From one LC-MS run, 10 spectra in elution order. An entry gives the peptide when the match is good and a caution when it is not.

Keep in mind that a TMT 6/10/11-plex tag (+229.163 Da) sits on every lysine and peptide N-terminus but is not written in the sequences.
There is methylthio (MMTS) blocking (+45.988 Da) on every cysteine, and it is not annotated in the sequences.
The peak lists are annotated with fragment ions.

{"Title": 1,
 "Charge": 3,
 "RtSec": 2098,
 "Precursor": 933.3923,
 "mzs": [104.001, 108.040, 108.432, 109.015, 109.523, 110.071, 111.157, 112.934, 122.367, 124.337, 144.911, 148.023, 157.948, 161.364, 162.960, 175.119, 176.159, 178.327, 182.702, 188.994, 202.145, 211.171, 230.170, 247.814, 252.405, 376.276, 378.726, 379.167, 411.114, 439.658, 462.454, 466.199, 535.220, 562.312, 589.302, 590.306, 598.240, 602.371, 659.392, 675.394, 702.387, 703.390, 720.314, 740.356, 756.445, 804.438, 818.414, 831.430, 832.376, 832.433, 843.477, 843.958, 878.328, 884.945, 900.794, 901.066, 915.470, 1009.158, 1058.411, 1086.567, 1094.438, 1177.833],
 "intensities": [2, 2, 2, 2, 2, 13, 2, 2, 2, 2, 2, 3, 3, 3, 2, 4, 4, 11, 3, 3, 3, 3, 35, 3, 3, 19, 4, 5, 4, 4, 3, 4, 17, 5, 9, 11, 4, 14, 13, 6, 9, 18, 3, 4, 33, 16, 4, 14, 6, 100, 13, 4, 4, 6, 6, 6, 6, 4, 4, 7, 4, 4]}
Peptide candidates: no reliable match

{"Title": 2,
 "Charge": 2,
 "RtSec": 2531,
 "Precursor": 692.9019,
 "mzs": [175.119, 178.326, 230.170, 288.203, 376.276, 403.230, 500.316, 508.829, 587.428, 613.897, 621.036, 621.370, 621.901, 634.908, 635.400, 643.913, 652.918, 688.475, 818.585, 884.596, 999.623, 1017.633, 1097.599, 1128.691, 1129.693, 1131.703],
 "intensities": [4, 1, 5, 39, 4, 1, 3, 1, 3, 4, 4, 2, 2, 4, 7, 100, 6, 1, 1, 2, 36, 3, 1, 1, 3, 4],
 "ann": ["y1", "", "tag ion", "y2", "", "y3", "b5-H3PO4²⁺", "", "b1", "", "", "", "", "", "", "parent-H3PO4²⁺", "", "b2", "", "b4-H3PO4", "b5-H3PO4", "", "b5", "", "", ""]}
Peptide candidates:
  KTLT(+79.97)DLR | 0.80
  anything else | 0.20

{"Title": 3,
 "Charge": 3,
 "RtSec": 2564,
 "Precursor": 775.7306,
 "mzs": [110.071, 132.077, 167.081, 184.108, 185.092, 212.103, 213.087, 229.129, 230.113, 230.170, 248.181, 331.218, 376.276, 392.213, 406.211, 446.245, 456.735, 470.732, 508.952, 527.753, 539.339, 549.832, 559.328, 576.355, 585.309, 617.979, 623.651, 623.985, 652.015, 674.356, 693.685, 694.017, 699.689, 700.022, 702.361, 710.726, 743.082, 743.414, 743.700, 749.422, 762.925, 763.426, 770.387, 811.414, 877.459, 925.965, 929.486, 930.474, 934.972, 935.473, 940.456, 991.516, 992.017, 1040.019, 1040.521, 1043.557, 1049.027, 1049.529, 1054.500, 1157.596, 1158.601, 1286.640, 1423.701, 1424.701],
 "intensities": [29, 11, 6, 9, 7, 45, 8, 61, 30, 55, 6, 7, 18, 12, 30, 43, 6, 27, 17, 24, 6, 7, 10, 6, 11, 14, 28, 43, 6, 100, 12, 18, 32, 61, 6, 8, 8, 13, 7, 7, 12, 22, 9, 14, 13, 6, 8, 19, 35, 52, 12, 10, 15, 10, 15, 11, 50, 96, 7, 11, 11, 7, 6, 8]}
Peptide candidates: unidentified

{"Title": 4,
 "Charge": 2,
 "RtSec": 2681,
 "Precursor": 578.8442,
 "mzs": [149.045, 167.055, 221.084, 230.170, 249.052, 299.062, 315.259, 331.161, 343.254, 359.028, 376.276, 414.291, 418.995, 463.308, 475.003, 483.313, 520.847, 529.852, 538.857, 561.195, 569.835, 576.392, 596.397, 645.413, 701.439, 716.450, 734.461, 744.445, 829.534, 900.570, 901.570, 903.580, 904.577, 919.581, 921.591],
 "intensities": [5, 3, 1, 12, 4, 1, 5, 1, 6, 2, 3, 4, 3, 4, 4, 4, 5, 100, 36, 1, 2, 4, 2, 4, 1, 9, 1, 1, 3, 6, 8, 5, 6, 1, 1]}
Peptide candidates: no peptide assigned

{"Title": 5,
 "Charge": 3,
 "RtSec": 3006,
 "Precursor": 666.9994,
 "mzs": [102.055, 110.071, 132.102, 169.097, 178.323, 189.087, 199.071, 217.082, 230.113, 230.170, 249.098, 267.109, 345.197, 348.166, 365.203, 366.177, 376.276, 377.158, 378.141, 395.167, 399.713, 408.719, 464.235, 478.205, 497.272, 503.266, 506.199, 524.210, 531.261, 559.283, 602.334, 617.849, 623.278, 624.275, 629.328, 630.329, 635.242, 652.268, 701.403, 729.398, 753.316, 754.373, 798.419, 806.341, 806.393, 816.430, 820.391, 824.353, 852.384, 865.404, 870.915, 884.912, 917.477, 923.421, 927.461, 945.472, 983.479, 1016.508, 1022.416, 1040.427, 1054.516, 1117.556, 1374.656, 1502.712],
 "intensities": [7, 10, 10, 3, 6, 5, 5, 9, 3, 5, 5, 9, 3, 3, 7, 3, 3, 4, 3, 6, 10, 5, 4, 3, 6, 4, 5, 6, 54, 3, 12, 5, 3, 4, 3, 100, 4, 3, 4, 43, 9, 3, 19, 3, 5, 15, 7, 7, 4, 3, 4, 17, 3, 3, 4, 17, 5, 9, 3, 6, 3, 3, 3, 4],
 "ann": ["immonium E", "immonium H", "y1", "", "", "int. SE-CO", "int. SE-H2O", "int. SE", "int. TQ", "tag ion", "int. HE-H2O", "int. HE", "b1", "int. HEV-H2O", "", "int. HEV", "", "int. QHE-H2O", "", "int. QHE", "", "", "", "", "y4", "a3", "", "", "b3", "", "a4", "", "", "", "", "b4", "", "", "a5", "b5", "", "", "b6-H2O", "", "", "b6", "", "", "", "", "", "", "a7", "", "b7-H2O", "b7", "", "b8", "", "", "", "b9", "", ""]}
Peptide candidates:
  DGEVVSEATQQQHEVL isolated at M+1 | 0.90
Monoisotopic mass: 1996.9905 Da
Intensity explained: 69%
Order not fixed by the main ion series: G2-E3, H13-V15

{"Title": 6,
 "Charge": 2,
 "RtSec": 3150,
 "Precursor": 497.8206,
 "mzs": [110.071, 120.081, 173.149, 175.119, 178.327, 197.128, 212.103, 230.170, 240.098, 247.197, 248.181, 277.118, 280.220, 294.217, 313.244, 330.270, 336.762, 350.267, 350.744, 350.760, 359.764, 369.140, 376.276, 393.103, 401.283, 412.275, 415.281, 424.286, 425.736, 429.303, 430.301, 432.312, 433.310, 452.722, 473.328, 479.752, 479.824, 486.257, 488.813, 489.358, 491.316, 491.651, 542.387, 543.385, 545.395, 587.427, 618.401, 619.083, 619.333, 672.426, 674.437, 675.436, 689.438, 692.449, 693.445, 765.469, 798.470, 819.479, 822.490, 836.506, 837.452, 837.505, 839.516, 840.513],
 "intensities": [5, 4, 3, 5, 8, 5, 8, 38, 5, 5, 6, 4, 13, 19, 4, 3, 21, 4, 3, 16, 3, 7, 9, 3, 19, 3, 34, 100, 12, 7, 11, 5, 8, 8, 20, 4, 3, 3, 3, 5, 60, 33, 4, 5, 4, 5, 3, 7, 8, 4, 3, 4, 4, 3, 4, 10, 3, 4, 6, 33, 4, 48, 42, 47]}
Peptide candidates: unknown

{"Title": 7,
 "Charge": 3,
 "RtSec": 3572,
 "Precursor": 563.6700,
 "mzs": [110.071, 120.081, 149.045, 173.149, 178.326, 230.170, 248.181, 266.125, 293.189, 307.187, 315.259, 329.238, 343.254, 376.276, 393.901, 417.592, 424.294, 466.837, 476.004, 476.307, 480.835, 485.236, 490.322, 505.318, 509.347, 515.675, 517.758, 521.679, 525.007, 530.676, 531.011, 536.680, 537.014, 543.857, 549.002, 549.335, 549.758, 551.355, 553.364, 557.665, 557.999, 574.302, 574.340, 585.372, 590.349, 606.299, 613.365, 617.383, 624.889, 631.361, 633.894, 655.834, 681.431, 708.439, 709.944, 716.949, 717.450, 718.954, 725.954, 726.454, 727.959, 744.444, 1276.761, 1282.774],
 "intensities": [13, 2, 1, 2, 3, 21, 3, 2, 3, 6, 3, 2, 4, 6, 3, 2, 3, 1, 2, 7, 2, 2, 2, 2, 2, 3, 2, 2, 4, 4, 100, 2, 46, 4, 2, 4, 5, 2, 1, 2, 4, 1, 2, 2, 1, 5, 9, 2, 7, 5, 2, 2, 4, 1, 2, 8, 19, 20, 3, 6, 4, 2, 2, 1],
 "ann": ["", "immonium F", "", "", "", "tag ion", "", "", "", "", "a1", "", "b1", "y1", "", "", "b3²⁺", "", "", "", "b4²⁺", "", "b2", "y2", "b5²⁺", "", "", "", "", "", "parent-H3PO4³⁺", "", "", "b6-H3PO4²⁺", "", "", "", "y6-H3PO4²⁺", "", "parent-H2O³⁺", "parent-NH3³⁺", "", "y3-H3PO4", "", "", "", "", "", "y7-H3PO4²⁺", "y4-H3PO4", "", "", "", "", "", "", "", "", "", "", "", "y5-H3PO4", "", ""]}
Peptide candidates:
  IFKLGS(+79.97)EK | 0.95
Monoisotopic mass: 1687.9882 Da
Precursor mass error: -0.0 ppm
Intensity explained: 44%
Order not fixed by the main ion series: none

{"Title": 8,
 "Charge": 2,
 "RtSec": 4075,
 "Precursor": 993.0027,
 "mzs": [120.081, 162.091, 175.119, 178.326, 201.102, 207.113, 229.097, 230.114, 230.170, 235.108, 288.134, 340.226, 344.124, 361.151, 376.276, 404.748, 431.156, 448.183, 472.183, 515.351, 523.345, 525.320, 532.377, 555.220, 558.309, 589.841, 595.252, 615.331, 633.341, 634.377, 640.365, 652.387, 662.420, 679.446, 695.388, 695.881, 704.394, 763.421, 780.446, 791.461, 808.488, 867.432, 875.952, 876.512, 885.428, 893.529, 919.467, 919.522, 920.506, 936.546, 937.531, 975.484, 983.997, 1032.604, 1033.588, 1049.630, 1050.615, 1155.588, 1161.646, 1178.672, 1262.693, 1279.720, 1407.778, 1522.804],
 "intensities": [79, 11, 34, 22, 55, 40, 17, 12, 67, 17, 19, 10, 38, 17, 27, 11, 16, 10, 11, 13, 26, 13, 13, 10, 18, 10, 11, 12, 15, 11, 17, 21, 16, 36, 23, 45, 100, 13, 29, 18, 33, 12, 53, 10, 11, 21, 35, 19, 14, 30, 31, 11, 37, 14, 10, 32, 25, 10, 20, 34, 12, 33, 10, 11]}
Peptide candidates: no reliable match

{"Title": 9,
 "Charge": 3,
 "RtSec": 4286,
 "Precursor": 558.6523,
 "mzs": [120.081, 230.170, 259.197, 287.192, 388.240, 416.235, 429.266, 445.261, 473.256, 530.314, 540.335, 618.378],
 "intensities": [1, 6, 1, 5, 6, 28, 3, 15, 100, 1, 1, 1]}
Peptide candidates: none found

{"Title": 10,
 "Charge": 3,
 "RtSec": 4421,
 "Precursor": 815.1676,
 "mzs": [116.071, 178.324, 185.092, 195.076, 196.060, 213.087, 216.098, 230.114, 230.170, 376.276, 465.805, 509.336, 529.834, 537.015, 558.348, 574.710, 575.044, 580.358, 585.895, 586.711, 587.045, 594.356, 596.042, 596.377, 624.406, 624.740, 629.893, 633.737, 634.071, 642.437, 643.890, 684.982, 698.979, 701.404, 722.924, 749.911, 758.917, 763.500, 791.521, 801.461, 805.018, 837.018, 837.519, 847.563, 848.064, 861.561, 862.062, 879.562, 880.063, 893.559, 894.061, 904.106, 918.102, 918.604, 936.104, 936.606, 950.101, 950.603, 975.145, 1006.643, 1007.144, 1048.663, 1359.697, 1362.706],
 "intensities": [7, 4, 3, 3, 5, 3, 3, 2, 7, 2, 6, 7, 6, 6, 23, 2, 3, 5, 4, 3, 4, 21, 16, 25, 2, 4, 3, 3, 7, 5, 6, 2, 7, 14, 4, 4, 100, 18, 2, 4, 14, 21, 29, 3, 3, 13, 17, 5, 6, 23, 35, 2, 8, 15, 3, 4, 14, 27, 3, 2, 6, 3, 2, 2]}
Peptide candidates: unassigned

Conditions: Taxon: Mus musculus. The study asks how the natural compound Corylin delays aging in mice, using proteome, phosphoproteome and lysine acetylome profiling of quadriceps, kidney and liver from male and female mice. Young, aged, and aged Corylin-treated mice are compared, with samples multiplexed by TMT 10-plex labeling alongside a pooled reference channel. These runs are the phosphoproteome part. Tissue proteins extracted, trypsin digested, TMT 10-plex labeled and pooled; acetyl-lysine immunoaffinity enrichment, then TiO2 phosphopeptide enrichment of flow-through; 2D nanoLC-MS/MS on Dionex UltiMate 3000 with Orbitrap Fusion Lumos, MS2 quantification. Sample details: strain: C57BL/6J; material: quadriceps muscle; extract: TiO2 phosphopeptide enrichment (acetyl-lysine flow-through); sex: male; mixed groups: young, aged, aged + Corylin, pooled reference. Enzymatic digestion was performed using trypsin. Instrument used: Orbitrap Fusion Lumos.